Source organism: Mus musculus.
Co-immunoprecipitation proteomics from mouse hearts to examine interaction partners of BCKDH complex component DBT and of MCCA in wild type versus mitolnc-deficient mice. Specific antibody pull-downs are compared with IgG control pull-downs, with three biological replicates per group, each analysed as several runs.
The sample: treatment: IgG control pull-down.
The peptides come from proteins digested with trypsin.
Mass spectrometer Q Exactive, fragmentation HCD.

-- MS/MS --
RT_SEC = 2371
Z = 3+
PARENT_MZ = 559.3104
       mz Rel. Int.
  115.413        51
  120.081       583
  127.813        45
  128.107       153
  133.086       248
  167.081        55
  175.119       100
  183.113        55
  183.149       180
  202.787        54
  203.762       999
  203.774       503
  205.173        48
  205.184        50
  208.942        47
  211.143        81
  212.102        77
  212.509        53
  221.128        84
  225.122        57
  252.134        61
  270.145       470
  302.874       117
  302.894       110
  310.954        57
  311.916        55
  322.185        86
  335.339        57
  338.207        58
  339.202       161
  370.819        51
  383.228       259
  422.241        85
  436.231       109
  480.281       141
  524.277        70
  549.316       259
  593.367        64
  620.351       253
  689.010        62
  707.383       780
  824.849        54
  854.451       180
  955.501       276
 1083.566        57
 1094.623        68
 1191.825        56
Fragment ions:
ion	m/z
imm(F)	120.081
a1	128.107
y1	175.119
int. LP-CO	183.149
int. LP	211.143
b2-H2O	252.134
b2	270.145
y2	322.185
int. PIQ	339.202
b3	383.228
y3	436.231
b4	480.281
y4	549.316
b5	593.367
y5	620.351
y6	707.383
y7	854.451
y8	955.501
y9	1083.566
Call: (ac)-INLPIQTFSALNFR - highly likely
Modified residues: acetylation on the N-terminus | Molecular formula: C78H122N20O21 | Theoretical neutral mass: 1674.9093 Da | Precursor error: +0.0 ppm | Share of listed intensity explained: 56% | Bonds covered: 12 of 13 | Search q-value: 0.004 | Source protein: Desmin (Des, P31001) | Precursor neutral mass: 1674.909 Da | Residues the ladder does not order: I1-N2